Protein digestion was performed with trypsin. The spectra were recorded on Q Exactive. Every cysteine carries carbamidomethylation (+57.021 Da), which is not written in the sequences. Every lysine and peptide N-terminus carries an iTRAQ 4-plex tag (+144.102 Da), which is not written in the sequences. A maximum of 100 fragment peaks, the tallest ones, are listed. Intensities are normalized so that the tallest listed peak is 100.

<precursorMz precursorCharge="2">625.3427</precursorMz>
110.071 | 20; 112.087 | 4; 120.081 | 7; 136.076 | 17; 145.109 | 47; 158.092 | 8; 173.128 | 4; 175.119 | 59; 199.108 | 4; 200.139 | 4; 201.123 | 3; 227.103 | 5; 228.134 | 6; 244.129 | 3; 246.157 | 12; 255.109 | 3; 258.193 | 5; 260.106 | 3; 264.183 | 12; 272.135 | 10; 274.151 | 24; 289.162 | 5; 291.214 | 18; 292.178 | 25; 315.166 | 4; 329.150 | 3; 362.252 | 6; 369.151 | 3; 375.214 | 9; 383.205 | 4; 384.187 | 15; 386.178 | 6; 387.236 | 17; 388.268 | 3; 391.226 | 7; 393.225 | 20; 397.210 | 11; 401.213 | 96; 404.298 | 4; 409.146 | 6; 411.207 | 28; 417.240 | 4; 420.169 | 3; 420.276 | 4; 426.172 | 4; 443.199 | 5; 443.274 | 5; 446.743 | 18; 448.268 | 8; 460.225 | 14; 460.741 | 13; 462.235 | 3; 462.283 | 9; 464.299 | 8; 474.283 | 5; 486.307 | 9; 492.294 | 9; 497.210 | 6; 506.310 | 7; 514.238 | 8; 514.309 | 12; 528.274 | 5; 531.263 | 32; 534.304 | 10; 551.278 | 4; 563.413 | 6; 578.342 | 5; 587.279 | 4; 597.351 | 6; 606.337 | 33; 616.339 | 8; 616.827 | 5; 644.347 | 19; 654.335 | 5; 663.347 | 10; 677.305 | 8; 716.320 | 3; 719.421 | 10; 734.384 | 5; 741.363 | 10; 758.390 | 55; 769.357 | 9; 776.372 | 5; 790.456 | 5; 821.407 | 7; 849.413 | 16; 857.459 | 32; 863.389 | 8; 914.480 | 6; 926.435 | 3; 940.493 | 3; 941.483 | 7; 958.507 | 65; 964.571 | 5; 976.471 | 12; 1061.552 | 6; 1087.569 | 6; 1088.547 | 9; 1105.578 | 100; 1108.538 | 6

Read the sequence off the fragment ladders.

The precursor sits at m/z 625.3427 with charge 2+, so the neutral mass is 1248.671 Da.

y ladder, read from the C-terminal end, beginning with water plus a proton (19.018):
y1 175.119: +156.101 = R
y2 289.162: +114.043 = N
y4 460.225: +171.063 = maybe G + N; order not shown
y5 531.263: +71.038 = A
y6 644.347: +113.084 = L/I
y7 758.390: +114.043 = N
y8 857.459: +99.069 = V
y9 958.507: +101.048 = T
Between the last y ion and the whole peptide (MH+): 291.17 = F with the terminal +144.10

Reading the b ions from the N-terminus, with a proton (1.007) as the start:
b1 292.178: +291.171 = F with the terminal +144.10
b2 393.225: +101.047 = T
b3 492.294: +99.069 = V
b4 606.337: +114.043 = N
b5 719.421: +113.084 = L/I
b6 790.456: +71.035 = A

Partial sequence: FTVNLA[171.063]NR. Read L as L or I.

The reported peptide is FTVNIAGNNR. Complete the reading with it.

171.063 = GN (calculated 171.064)
Whole peptide: calculated 1248.670 Da, measured 1248.671.

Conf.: 99%
Peak identities: 175.119 is y1; 289.162 is y2; 460.225 is y4; 531.263 is y5; 644.347 is y6; 758.390 is y7; 857.459 is y8; 958.507 is y9; 292.178 is b1; 393.225 is b2; 492.294 is b3; 606.337 is b4; 719.421 is b5; 790.456 is b6; 158.092 is y1-NH3; 272.135 is y2-NH3; 386.178 is y3-NH3; 443.199 is y4-NH3; 514.238 is y5-NH3; 741.363 is y7-NH3; 940.493 is y9-H2O; 941.483 is y9-NH3; 375.214 is b2-H2O; 474.283 is b3-H2O; 264.183 is a1; 464.299 is a3; 578.342 is a4; 616.339 is precursor-H2O^2; 616.827 is precursor-NH3^2; 315.166 is internal-TVN; 112.087 is Imm-R-NH3; 120.081 is Imm-F; 145.109 is whole tag